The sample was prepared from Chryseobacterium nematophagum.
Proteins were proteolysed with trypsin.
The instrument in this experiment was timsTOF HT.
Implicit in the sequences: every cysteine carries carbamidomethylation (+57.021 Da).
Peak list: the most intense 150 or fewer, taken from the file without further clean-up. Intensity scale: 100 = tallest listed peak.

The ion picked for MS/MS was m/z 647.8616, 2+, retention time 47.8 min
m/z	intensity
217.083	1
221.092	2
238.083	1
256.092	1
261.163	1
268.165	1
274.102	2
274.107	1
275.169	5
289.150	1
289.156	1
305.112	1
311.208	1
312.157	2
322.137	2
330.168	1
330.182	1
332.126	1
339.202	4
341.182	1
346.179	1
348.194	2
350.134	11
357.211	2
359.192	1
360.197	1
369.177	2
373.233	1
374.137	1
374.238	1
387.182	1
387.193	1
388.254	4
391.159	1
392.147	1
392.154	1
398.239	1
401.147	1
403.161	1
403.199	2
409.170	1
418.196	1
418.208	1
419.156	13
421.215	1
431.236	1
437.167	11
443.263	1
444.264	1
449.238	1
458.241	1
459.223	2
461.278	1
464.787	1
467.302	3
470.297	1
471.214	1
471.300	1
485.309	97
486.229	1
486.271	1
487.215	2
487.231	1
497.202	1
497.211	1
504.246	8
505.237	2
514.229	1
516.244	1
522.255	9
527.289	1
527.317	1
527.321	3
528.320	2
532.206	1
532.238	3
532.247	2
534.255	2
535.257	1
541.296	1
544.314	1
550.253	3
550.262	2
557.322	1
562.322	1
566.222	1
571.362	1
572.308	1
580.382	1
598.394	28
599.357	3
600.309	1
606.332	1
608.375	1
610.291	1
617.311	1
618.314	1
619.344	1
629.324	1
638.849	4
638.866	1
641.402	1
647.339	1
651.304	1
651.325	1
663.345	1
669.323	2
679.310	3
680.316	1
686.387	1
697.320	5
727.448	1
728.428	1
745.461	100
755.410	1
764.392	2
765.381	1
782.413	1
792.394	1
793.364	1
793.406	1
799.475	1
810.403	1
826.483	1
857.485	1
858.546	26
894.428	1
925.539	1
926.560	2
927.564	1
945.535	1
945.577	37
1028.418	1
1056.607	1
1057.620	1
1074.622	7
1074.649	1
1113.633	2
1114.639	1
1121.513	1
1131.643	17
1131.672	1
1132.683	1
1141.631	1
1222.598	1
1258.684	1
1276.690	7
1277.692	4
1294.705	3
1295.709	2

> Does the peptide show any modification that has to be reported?
None to report.

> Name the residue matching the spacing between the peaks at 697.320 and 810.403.
Observed 113.083, residue mass 113.084, matched to leucine or isoleucine (L/I).

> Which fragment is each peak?
int ES 217.083; b2+ 221.092; int GES-H2O 256.092; int PLG 268.165; int GES 274.102; y3+ 275.169; int ESI-H2O 312.157; a3+ 322.137; int ESI 330.168; int SIF-H2O 330.182; b3-H2O+ 332.126; int PLGA 339.202; int SIF 348.194; b3+ 350.134; y7++ 373.233; y4+ 388.254; a4+ 409.170; b4-H2O+ 419.156; b4+ 437.167; int SIFI 461.278; int IFIP 471.300; y5+ 485.309; a5+ 522.255; b5-H2O+ 532.238; b5+ 550.253; y11-H2O++ 557.322; y6+ 598.394; precursor-H2O++ 638.849; a6+ 669.323; b6-H2O+ 679.310; b6-H2O+ isotope 680.316; b6+ 697.320; y7-NH3+ 728.428; y7+ 745.461; a7+ 782.413; b7-H2O+ 792.394; b7+ 810.403; y8+ 858.546; y9+ 945.577; y10-H2O+ 1056.607; y10+ 1074.622; y11-H2O+ 1113.633; y11-H2O+ isotope 1114.639; y11+ 1131.643; precursor+ 1294.705; precursor+ isotope 1295.709

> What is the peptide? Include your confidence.
YGESIFIPLGAK 99%

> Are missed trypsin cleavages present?
Missed cleavages: none.

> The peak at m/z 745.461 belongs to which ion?
m/z 745.461 is y7+: the last 7 residues (FIPLGAK), charge 1+.

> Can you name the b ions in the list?
b2, b3, b4, b5, b6 and b7.